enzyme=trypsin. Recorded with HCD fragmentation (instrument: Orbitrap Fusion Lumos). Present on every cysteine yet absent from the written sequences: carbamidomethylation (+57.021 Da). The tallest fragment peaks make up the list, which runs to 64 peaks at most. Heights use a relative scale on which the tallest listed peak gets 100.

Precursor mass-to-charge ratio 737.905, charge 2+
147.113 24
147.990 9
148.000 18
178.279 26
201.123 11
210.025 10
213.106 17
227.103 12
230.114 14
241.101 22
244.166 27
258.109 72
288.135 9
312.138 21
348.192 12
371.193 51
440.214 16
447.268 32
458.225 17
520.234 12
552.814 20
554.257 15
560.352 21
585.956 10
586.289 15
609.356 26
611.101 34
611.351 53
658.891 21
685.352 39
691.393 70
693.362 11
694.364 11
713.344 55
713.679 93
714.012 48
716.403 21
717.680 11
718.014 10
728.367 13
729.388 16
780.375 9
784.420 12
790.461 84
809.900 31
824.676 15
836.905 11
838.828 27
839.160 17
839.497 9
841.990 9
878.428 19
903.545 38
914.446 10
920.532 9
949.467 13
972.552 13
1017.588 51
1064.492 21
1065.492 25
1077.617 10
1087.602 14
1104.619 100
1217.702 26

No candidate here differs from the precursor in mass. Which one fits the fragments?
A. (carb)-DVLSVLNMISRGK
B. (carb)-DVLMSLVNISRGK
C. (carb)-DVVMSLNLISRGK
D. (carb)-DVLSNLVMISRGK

Which one? D, (carb)-DVLSNLVMISRGK. b and y ions that find a matching peak: 14 for A, 10 for B, 7 for C and 17 for D.

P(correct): 0.85
Interpreted peaks:
147.113	y1 +K
447.268	y4 +SRG
560.352	y5 +I
691.393	y6 +M
790.461	y7 +V
903.545	y8 +L
1017.588	y9 +N
1104.619	y10 +S
552.814	y10++
1217.702	y11 +L
609.356	y11++
658.891	y12++ +V
258.109	b2 +(carb)-DV
371.193	b3 +L
458.225	b4 +S
685.352	b6 +NL
784.420	b7 +V
1087.602	y10-NH3
440.214	b4-H2O
554.257	b5-H2O
230.114	a2
729.388	prec-NH3++
201.123	int. LS